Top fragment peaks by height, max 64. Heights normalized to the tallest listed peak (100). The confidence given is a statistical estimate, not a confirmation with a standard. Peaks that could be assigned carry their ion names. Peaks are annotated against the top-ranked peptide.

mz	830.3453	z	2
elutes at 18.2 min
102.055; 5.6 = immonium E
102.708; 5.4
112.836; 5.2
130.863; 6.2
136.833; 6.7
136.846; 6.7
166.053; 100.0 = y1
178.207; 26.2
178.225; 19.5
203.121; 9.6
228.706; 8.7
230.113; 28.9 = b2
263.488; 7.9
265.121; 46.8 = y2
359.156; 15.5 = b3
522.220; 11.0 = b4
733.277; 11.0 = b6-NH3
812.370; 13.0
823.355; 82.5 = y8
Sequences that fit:
1) TQEYNNSPEGSSTVM(+15.99) - very likely
Chemical formula: C66H102N18O30S
Theoretical neutral mass: 1658.6730 Da
Backbone bonds with an ion: 6 of 14
Precursor neutral mass: 1658.676 Da
Cleavage: one end was not made by the enzyme
Order not shown by the fragments: T1-Q2, N5-S7, P8-T13

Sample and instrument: Sample conditions: run type: standard; material: synthetic tryptic peptide pool. Mass spectrometer Orbitrap Fusion ETD, fragmentation HCD. Origin: chemical peptide synthesis.